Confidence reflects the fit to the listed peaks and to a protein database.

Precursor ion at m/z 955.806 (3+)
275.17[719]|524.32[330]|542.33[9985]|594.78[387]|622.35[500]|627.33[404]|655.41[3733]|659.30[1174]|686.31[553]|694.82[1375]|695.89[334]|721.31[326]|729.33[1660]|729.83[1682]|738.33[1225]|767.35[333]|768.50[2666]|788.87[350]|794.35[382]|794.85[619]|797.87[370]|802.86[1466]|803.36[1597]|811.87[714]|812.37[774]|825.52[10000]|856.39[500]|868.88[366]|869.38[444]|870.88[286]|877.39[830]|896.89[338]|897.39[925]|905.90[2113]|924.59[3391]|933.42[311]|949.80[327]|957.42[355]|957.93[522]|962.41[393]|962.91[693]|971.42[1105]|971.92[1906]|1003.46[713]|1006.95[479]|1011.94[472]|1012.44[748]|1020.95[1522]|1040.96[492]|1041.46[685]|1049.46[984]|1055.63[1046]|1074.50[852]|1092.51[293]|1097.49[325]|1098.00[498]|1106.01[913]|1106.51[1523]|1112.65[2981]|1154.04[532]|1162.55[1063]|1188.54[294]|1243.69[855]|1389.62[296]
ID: GLYHGVDNFANEASFMGMVGLLPGLAGK (confidence 0.99)
Chemical formula: C129H197N33O37S2
Intensity explained: 92%
Measured neutral mass: 2864.396 Da
Explained peaks:
825.52	y(9)+
542.33	y(6)+
655.41	y(7)+
924.59	y(10)+
1112.65	y(12)+
768.50	y(8)+
905.90	b(17)++
971.92	b(18)++ M+1
729.83	b(14)-H2O++ M+1
729.33	b(14)-H2O++
803.36	b(15)-H2O++ M+1
1106.51	b(21)++ M+1
1020.95	b(19)++
802.86	b(15)-H2O++
694.82	b(13)++
738.33	b(14)++
659.30	b(12)++
971.42	b(18)++
1162.55	b(22)++
1055.63	y(11)+
1049.46	b(20)++
897.39	b(17)-NH3++
1106.01	b(21)++
1243.69	y(13)+
1074.50	b(10)+
877.39	b(16)++
812.37	b(15)++ M+1
1012.44	b(19)-NH3++
275.17	y(3)+
811.87	b(15)++
1003.46	b(9)+
962.91	b(18)-NH3++
686.31	b(13)-NH3++
1154.04	b(22)-NH3++
856.39	b(8)+
622.35	y(13)++
1098.00	b(21)-NH3++ M+1
1011.94	b(19)-H2O++
869.38	b(16)-NH3++ M+1
627.33	b(6)+
962.41	b(18)-H2O++
594.78	b(11)++
868.88	b(16)-NH3++
896.89	b(17)-H2O++
695.89	y(14)++
949.80	precursor-H2O+++
1097.49	b(21)-NH3++
1188.54	b(11)+

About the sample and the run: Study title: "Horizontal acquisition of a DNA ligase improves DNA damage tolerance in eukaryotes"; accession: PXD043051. Organism of origin: Adineta vaga. Conditions of this sample: material: whole animal soluble protein extract. The proteins had been digested by trypsin. Recorded on timsTOF Pro.